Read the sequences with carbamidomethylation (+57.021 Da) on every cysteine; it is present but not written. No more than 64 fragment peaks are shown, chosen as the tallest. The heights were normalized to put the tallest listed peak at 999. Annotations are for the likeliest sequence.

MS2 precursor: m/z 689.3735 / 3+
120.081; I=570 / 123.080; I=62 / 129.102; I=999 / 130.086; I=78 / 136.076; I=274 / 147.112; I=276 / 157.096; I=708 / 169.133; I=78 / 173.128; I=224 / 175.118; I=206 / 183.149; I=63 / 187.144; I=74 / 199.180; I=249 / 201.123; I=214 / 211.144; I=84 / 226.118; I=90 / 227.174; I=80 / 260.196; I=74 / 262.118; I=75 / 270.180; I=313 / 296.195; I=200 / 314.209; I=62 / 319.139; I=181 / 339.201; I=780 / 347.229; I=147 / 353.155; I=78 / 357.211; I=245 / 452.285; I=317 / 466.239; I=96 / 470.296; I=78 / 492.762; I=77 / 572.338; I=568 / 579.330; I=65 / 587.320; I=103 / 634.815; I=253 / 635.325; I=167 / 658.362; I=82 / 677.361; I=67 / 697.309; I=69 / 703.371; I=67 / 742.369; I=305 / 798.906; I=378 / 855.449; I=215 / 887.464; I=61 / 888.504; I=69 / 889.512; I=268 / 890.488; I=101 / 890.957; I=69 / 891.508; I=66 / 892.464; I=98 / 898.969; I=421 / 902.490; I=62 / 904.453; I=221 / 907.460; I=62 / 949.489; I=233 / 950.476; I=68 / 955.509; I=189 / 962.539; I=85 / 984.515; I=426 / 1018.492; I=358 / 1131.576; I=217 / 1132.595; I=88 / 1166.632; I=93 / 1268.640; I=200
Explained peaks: y1 +K = 147.112; y2 +L = 260.196; y3 +S = 347.229; y5 +PQ = 572.338; y6 +M = 703.371; y8 +SN = 904.453; y9 +N = 1018.492; y10 +I = 1131.576; y11 +H = 1268.640; y11^2 = 634.815; y13^2 +SQ = 742.369; y14^2 +L = 798.906; y15^2 +I = 855.449; y16^2 +S = 898.969; y17^2 +L = 955.509; b1 +(+43.01)-I = 157.096; b2 +L = 270.180; b3 +S = 357.211; b4 +I = 470.296; y1-NH3 = 130.086; b3-H2O = 339.201; b4-H2O = 452.285; a1 = 129.102; int. LS-CO = 173.128; int. IL-CO = 199.180; int. LS = 201.123; int. PQ = 226.118; int. IL = 227.174; int. LSI-H2O = 296.195; int. LSI = 314.209; int. SQH = 353.155; int. LSQH = 466.239
Suggested sequence: (+43.01)-ILSILSQHINSNMPQSLK
Posterior probability: 0.99
PTMs: carbamylation on the N-terminus | Chemical formula: C89H152N26O28S | Calculated monoisotopic mass: 2065.0990 Da | Precursor mass error: -0.2 ppm | Bonds covered: 14 of 17 | Residues whose order the peaks leave open: S6-Q7, S11-N12, P14-Q15

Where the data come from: Species sampled: Homo sapiens. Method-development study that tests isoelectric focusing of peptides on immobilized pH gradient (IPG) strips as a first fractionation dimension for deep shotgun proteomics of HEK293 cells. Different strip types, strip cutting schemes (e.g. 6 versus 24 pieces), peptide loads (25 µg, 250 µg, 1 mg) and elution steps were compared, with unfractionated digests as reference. The digestion used trypsin. MS/MS fragmentation: HCD.